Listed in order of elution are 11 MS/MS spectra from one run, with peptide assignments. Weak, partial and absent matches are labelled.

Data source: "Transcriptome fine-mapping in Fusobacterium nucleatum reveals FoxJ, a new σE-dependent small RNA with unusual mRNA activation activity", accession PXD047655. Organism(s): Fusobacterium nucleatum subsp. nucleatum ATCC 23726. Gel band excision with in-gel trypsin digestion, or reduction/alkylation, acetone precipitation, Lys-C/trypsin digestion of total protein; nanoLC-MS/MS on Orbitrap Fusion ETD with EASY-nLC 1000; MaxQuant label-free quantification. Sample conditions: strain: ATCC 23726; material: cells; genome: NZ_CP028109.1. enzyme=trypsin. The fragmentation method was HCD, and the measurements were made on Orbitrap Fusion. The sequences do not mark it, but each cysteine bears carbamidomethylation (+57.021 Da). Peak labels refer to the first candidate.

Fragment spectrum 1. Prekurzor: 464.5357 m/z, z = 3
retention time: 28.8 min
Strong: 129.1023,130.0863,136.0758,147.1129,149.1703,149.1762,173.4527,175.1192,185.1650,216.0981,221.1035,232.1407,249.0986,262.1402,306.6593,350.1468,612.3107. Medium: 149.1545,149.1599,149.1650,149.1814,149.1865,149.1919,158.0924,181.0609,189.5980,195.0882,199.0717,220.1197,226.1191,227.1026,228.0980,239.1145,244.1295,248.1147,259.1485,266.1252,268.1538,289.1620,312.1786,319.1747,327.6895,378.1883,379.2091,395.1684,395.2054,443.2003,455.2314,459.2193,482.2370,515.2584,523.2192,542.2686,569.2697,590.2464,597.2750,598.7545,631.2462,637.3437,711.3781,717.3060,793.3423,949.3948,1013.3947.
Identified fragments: y1 147.1129, y2 262.1402, y4 523.2192, y8 1013.3947, b3 379.2091, y1-H2O 129.1023, y1-NH3 130.0863, y2-H2O 244.1295, y4-CH4SO 459.2193, y6-CH4SO 717.3060, y8-CH4SO 949.3948, y10-NH3++ 631.2462, prec-CH4SO+++ 443.2003
Proposed sequence: IQHTMEENM[+15.9949]DK
P(correct): 0.65
Alternative assignments: IQHTM[+15.9949]EENMDK (0.25)
The peaks do not settle the modification site.

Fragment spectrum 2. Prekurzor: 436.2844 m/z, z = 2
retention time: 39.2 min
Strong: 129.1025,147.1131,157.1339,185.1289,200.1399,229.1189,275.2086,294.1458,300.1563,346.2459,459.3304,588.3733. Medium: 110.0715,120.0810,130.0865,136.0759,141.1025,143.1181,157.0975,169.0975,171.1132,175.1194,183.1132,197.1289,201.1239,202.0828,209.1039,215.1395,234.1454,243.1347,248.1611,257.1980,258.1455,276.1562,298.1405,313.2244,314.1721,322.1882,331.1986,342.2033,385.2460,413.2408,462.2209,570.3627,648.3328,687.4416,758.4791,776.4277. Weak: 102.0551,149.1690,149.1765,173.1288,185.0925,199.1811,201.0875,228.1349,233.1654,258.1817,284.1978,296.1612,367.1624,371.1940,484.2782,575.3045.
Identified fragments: y1 147.1131, y2 275.2086, y3 346.2459, y4 459.3304, y5 588.3733, y6 687.4416, y7 758.4791, b2 185.1289, b3 284.1978, b4 413.2408, y1-H2O 129.1025, y1-NH3 130.0865, y2-H2O 257.1980, y2-NH3 258.1817, y5-H2O 570.3627, a2 157.1339, a4 385.2460, int(EIA-H2O) 296.1612, int(AVE) 300.1563, int(IAK) 313.2244, int(EIA) 314.1721, int(VEI) 342.2033, Imm-E 102.0551
Proposed sequence: LAVEIAKK
P(correct): 0.70
Alternative assignments: IAVEIAKK (0.25)
I/L variants: identical fragment masses.

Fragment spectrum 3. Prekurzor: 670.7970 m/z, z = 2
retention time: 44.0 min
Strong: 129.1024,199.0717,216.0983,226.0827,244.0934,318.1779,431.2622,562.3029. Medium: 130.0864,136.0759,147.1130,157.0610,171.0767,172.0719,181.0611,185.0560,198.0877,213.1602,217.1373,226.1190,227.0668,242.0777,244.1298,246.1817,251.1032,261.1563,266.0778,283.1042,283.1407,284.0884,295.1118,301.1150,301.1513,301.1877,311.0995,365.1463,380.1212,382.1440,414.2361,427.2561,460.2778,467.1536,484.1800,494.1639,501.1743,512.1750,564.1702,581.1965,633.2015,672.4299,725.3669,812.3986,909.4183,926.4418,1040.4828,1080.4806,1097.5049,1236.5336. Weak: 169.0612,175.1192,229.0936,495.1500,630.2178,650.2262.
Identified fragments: y1 147.1130, y2 261.1563, y3 318.1779, y4 431.2622, y5 562.3029, y6 725.3669, y7 812.3986, y8 926.4418, y9 1040.4828, y10 1097.5049, b2 244.0934, b3 301.1150, y1-H2O 129.1024, y1-NH3 130.0864, y2-NH3 244.1298, y3-NH3 301.1513, y4-NH3 414.2361, y8-NH3 909.4183, y10-NH3 1080.4806, b2-H2O 226.0827, b2-NH3 227.0668, b3-H2O 283.1042, b3-NH3 284.0884, b5-NH3 512.1750, a2 216.0983, int(GN) 172.0719, int(NN) 229.0936, int(SY) 251.1032, int(YM) 295.1118, int(NSY) 365.1463, int(SYM) 382.1440, Imm-Y 136.0759
Proposed sequence: NEGNNSYMIGNK
P(correct): 0.99
Molecular formula: C54H85N17O21S
Explained intensity: 69%
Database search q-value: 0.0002
Order not fixed by the main ion series: N1-E2

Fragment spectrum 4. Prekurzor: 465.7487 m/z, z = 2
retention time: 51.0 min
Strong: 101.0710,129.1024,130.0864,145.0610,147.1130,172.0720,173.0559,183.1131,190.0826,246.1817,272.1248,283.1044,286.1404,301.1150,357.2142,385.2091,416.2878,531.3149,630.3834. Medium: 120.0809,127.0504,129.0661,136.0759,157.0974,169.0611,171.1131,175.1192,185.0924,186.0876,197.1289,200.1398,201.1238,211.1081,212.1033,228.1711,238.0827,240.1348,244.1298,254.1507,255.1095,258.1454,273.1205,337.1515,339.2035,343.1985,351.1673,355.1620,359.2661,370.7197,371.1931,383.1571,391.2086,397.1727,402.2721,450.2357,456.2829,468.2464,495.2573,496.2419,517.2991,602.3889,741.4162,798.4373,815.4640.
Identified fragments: y1 147.1130, y2 246.1817, y4 402.2721, y5 517.2991, y6 630.3834, y8 815.4640, b2 173.0559, b3 301.1150, y1-H2O 129.1024, y1-NH3 130.0864, y2-H2O 228.1711, y7-NH3 741.4162, y7-H2O++ 370.7197, y8-NH3 798.4373, b3-H2O 283.1044, b4-NH3 397.1727, a2 145.0610, a3 273.1205, int(DGV) 272.1248, int(LDG) 286.1404, int(DGVV) 371.1931, int(LDGV) 385.2091, Imm-Q 101.0710
Proposed sequence: DGQLDGVVK
P(correct): 0.99
Molecular formula: C39H67N11O15
Explained intensity: 56%
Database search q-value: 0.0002
Order not fixed by the main ion series: G6-V7

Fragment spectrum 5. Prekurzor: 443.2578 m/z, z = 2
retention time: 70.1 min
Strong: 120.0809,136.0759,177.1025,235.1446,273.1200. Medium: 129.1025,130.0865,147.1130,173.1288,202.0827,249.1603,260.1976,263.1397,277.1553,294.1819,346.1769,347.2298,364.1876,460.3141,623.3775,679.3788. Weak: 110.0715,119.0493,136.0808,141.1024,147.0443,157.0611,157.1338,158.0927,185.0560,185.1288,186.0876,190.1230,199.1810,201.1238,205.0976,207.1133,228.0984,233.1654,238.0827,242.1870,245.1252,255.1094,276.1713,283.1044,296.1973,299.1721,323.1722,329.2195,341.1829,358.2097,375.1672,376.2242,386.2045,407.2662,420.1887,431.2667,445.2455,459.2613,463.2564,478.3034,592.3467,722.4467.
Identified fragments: y1 147.1130, y2 260.1976, y3 347.2298, y4 460.3141, y5 623.3775, y6 722.4467, b2 263.1397, y1-H2O 129.1025, y1-NH3 130.0865, y2-H2O 242.1870, y3-H2O 329.2195, a2 235.1446, int(YLS-H2O) 346.1769, int(YLS) 364.1876, int(VYL) 376.2242, int(VYLS) 463.2564, Imm-Y 136.0759
Proposed sequence: YVYLSIK
P(correct): 0.99
Molecular formula: C44H68N8O11
Explained intensity: 44%
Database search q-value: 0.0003
Order not fixed by the main ion series: none
Probably mixed in: GFSNAIFK (2+, m/z 442.24): b2 205.0976, y2 294.1819, y3 407.2662, y4 478.3034, y5 592.3467, y6 679.3788

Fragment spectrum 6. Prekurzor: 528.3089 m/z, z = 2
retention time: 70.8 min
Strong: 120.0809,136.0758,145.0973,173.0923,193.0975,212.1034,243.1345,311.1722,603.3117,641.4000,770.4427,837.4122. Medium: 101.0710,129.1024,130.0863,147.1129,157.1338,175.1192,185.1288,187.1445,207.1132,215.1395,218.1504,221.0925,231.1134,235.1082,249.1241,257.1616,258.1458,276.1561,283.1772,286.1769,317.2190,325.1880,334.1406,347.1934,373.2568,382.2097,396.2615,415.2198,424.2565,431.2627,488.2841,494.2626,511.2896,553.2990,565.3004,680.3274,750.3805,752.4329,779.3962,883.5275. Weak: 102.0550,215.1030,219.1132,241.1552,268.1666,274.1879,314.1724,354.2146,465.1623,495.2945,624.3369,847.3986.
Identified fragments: y1 147.1129, y2 218.1504, y3 317.2190, y4 431.2627, y6 641.4000, y7 770.4427, y8 883.5275, b2 173.0923, b3 286.1769, b4 415.2198, y1-H2O 129.1024, y1-NH3 130.0863, y5-NH3 511.2896, y7-H2O 752.4329, b3-H2O 268.1666, a2 145.0973, int(PNV) 311.1722, int(ALE) 314.1724, int(LPN) 325.1880, int(PNVA) 382.2097, int(LPNV) 424.2565, Imm-E 102.0550
Proposed sequence: TALELPNVAK
P(correct): 0.99
Molecular formula: C47H82N12O15
Explained intensity: 42%
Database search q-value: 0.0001
Order not fixed by the main ion series: T1-A2, L5-P6
Probably mixed in: GYSFDDVVR (2+, m/z 529.25): y1 175.1192, b2 221.0925, y2 274.1879, y3 373.2568, y4 488.2841, y5 603.3117, y6 750.3805, y7 837.4122

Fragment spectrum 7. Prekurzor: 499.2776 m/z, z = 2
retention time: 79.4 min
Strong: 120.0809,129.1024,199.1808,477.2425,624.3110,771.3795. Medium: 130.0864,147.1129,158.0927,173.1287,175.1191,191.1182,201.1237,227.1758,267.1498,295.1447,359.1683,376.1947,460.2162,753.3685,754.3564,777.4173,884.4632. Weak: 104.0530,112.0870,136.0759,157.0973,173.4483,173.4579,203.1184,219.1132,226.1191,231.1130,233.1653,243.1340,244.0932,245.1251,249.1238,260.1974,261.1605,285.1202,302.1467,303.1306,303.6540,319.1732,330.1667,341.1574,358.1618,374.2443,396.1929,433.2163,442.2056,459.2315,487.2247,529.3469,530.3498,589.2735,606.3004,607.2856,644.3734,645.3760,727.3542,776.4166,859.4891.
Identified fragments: y1 175.1191, y3 319.1732, y4 376.1947, y5 477.2425, y6 624.3110, y7 771.3795, y8 884.4632, b2 227.1758, b3 374.2443, y1-NH3 158.0927, y2-NH3 245.1251, y3-NH3 302.1467, y4-NH3 359.1683, y5-H2O 459.2315, y5-NH3 460.2162, y6-H2O 606.3004, y6-NH3 607.2856, y6-H2O++ 303.6540, y7-H2O 753.3685, y7-NH3 754.3564, a2 199.1808, int(FT-H2O) 231.1130, int(IF-CO) 233.1653, int(FT) 249.1238, int(IF) 261.1605, int(FF-CO) 267.1498, int(FF) 295.1447, int(TGGS) 303.1306, int(FFT) 396.1929, Imm-R-NH3 112.0870, Imm-F 120.0809
Proposed sequence: IIFFTGGSR
P(correct): 0.99
Molecular formula: C47H72N12O12
Explained intensity: 74%
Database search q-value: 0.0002
Order not fixed by the main ion series: G7-S8

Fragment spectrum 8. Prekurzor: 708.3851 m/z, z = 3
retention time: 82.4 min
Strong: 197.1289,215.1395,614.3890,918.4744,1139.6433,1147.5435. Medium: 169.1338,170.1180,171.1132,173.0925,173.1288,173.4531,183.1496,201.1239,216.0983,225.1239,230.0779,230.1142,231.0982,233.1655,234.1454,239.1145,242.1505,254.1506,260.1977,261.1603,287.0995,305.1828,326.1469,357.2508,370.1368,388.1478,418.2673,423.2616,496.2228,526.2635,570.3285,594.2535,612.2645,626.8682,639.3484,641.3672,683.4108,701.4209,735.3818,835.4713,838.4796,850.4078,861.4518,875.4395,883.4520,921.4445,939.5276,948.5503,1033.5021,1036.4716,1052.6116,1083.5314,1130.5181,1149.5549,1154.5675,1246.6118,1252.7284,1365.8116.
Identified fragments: y2 234.1454, y3 305.1828, y4 418.2673, y6 614.3890, y7 701.4209, y8 838.4796, y9 939.5276, y10 1052.6116, y11 1139.6433, y11++ 570.3285, y12 1252.7284, y12++ 626.8682, y13 1365.8116, y13++ 683.4108, y4-NH3++ 201.1239, b2-H2O 225.1239, b6-H2O 612.2645, a2 215.1395, int(PV-CO) 169.1338, int(IG) 171.1132, int(PV) 197.1289, int(NT) 216.0983, int(DN) 230.0779, int(TQ) 230.1142, int(TH) 239.1145, int(QI) 242.1505, int(GDN) 287.0995, int(THS) 326.1469, int(GDNT) 388.1478
Proposed sequence: EIGDNTQIISITHSPVIASK
P(correct): 0.99
Molecular formula: C92H155N25O32
Explained intensity: 56%
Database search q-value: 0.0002
Order not fixed by the main ion series: E1-Q7, P15-V16, S19-K20

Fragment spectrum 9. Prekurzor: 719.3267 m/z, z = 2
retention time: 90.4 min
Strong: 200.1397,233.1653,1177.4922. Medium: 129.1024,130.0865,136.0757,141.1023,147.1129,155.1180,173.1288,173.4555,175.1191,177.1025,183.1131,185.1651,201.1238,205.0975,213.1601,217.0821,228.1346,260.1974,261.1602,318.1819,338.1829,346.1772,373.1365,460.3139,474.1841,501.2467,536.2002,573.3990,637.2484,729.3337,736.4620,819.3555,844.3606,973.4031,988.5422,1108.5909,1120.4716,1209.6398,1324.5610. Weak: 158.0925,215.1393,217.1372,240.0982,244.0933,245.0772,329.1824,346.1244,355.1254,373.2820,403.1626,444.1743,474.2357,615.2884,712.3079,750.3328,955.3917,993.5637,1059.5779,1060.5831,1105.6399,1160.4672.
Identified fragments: y1 175.1191, y2 338.1829, y3 501.2467, y4 615.2884, y5 729.3337, y6 844.3606, y7 973.4031, y8 1120.4716, y9 1177.4922, y10 1324.5610, b2 261.1602, b3 318.1819, y1-NH3 158.0925, y5-NH3 712.3079, y7-H2O 955.3917, y9-NH3 1160.4672, a2 233.1653, Imm-Y 136.0757
Proposed sequence: LFGFEDNNYYR
P(correct): 0.99
Molecular formula: C67H88N16O20
Explained intensity: 37%
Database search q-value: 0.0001
Order not fixed by the main ion series: none
Probably mixed in: NITDEQYISILK (2+, m/z 718.89): y1 147.1129, b2 228.1346, y2 260.1974, b3 329.1824, y3 373.2820, y4 460.3139, y5 573.3990, y6 736.4620, y8 993.5637, y9 1108.5909, y10 1209.6398

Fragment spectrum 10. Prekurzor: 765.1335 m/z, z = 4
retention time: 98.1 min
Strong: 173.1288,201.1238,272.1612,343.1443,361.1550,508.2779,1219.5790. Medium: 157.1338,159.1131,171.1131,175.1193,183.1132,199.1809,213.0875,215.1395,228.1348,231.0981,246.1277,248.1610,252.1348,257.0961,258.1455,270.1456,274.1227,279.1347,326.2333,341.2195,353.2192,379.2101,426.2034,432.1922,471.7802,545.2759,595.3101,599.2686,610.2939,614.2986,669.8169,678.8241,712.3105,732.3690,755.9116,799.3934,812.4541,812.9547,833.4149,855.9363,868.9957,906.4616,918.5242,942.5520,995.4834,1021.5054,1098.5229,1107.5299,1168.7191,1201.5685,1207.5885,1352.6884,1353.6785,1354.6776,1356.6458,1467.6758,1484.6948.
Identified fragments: y2 248.1610, y4 508.2779, y5 595.3101, y6 732.3690, y7 833.4149, y11 1219.5790, y11++ 610.2939, y12 1356.6458, y12++ 678.8241, y13 1484.6948, y14++ 799.3934, y15++ 855.9363, y16++ 906.4616, y18++ 1021.5054, y20++ 1107.5299, y22++ 1207.5885, b2 274.1227, b3 361.1550, b5 545.2759, y11-H2O 1201.5685, y12-H2O++ 669.8169, y13-NH3 1467.6758, y20-H2O++ 1098.5229, b3-H2O 343.1443, a2 246.1277, int(AV) 171.1131, int(SL-CO) 173.1288, int(SL-H2O) 183.1132, int(SL) 201.1238, int(TE-H2O) 213.0875, int(TL) 215.1395, int(TE) 231.0981, int(AVS) 258.1455, int(SLA) 272.1612, int(IQH) 379.2101, int(CSLA) 432.1922
Proposed sequence: LCSLAVSLGDTETLIQHPASMTHSPYTK
P(correct): 0.99
Molecular formula: C132H213N35O44S2
Explained intensity: 66%
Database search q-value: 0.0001
Order not fixed by the main ion series: L1-C2, L4-A5, S7-L8, G9-D10, T11-E12, P18-M21, P25-Y26, T27-K28

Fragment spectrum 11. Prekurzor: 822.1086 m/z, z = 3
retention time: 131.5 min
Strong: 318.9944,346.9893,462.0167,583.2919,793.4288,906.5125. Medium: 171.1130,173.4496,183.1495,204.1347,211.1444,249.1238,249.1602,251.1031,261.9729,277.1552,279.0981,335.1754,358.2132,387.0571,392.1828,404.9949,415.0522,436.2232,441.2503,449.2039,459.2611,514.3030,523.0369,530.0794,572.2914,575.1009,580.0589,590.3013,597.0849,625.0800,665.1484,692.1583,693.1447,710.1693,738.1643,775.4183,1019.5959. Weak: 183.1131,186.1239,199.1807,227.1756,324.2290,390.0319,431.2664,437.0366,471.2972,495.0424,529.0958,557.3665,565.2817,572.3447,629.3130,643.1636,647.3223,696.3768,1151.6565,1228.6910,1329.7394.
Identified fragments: y11 1228.6910, y12 1329.7394, b2 171.1130
Proposed sequence: VAGNSSVYMILTGLLNNEAEIKK
P(correct): 0.60
Alternative assignments: none of these (0.40)